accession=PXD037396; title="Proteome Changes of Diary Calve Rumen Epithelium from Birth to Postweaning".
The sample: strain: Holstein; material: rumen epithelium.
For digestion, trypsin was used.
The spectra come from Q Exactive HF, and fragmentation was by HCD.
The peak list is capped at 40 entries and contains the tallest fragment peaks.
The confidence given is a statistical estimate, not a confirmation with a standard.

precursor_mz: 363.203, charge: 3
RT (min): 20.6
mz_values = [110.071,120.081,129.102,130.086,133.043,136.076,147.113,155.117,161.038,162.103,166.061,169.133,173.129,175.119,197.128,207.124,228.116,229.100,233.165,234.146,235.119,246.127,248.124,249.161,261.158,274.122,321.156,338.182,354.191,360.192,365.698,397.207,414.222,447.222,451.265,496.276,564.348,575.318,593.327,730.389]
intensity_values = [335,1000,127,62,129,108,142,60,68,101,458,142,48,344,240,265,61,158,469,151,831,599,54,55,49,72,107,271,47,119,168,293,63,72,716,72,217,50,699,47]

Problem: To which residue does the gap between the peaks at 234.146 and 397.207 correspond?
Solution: Difference 163.061, in line with tyrosine (Y) (residue mass 163.063).

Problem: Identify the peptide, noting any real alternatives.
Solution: FLPHPVYSK (high)

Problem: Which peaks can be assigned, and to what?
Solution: 110.071 (H immonium) | 120.081 (F immonium) | 129.102 (y1-H2O) | 130.086 (y1-NH3) | 136.076 (Y immonium) | 147.113 (y1) | 169.133 (PV-CO internal) | 197.128 (PV internal) | 207.124 (PH-CO internal) | 233.165 (a2) | 234.146 (y2) | 235.119 (PH internal) | 261.158 (b2) | 360.192 (PVY internal) | 365.698 (y6^2+) | 397.207 (y3) | 414.222 (y7^2+) | 447.222 (PVYS internal) | 496.276 (y4) | 575.318 (y5-H2O) | 593.327 (y5) | 730.389 (y6)

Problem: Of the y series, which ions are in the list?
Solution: y1, y2, y3, y4, y5, y6 and y7.